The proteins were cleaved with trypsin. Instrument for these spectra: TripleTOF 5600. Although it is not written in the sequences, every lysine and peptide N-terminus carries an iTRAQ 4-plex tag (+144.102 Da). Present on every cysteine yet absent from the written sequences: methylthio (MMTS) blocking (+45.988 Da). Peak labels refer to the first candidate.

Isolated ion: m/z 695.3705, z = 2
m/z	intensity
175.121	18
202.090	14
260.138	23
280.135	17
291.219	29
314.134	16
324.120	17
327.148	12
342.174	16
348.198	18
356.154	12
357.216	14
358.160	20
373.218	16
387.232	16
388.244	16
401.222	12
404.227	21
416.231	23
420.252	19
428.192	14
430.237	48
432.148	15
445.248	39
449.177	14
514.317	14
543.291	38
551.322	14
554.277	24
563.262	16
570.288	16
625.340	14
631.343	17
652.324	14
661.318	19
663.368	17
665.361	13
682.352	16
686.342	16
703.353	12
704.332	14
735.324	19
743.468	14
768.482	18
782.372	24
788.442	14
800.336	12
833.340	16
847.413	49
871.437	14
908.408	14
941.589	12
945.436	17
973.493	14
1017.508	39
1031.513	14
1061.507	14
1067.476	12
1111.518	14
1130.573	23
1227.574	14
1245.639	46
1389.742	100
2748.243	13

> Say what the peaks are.
y1 at 175.121, y4 at 445.248, y6 at 661.318, y7 at 847.413, y9 at 1017.508, y10 at 1130.573, b1 at 260.138, b2 at 373.218, b3 at 430.237

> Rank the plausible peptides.
#1 DLGIWTDAQAR (confidence 0.90)